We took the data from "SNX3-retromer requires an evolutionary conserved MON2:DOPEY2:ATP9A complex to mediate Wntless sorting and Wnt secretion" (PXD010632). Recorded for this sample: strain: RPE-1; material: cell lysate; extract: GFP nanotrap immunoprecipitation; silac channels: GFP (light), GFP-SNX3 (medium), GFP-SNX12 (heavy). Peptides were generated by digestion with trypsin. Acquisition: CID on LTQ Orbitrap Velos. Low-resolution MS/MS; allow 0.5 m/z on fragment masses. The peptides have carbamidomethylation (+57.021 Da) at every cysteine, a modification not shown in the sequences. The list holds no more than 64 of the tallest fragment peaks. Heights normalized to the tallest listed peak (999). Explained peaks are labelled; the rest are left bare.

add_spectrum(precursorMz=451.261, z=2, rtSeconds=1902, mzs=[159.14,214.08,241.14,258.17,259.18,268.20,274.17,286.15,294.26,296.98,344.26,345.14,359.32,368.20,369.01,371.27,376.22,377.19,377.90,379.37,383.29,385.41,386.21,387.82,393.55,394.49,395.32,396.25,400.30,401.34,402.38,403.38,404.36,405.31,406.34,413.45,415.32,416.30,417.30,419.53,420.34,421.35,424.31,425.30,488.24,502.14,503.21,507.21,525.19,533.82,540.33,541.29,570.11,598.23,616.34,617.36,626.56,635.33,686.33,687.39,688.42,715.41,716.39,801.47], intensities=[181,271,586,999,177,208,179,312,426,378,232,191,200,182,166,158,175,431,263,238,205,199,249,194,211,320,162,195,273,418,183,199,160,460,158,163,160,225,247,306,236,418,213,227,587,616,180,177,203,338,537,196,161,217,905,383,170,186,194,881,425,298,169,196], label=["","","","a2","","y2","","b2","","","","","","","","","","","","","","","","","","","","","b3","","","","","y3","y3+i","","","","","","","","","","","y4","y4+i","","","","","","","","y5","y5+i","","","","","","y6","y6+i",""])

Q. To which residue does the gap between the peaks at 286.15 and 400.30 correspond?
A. The step is 114.15; asparagine (N) has residue mass 114.04 and matches it.

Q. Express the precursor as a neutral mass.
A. 900.507 Da, from (m/z − 1.00728) × 2.

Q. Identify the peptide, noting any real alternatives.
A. WVNPHK(+8.01)L (confident)

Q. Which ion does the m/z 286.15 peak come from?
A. The peak at m/z 286.15 comes from b2, that is, the first 2 residues (WV), charge 1+.

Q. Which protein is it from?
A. Glucose-6-phosphate 1-dehydrogenase (G6PD, P11413), residues 509 to 515.